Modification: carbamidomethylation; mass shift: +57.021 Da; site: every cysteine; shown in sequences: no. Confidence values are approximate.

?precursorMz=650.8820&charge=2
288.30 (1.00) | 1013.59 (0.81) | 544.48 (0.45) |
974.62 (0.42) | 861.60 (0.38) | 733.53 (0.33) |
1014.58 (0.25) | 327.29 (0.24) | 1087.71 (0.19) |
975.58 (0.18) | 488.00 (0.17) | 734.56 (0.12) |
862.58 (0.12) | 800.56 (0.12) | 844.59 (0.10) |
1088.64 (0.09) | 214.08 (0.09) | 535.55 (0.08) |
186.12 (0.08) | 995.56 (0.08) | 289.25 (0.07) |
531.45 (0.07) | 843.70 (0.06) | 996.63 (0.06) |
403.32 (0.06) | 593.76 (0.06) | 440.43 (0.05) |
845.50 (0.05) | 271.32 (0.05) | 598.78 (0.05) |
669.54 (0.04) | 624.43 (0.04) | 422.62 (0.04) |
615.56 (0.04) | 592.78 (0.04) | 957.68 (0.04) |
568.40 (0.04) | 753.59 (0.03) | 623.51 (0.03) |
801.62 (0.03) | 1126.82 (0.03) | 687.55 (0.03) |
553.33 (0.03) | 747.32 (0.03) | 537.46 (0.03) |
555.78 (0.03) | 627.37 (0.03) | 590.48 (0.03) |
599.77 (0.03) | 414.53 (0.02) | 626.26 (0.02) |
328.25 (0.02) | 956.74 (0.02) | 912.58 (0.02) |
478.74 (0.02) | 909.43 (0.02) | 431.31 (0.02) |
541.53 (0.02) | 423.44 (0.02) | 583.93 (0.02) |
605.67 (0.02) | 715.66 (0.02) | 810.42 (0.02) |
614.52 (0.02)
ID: NVILQTTKDLR (almost certain, 99%)
Formula: C56H101N17O18; Calculated mass: 1299.7510 Da; Precursor mass error: -1.2 ppm; Intensity explained: 82%
Fragment assignments: y2 at 288.30; b9 at 1013.59; y9++ at 544.48; y8 at 974.62; y7 at 861.60; y6 at 733.53; b9 iso1 at 1014.58; b3 at 327.29; y9 at 1087.71; y8 iso1 at 975.58; y8++ at 488.00; y6 iso1 at 734.56; y7 iso1 at 862.58; y7-NH3 at 844.59; y9 iso1 at 1088.64; b2 at 214.08; a2 at 186.12; b9-H2O at 995.56; y4 at 531.45; y3 at 403.32; b4 at 440.43; y7-NH3 iso1 at 845.50; y2-NH3 at 271.32; b6 at 669.54; y8-NH3 at 957.68; b5 at 568.40; b7-NH3 at 753.59; b10 at 1126.82; y8-H2O at 956.74; y7++ at 431.31; y5-H2O at 614.52

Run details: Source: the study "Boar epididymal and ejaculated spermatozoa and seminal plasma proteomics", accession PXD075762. The sample was sourced from Sus scrofa domesticus. Experimental condition: strain: Pietrain; material: ejaculated spermatozoa; health: mature fertile; fraction: gel band 3; extract: SDS extraction, SDS-PAGE in-gel tryptic digest. Digestion was done with trypsin. Note that the data were acquired on LTQ Orbitrap Velos with CID fragmentation. MS2 resolution: low (0.5 m/z tolerance).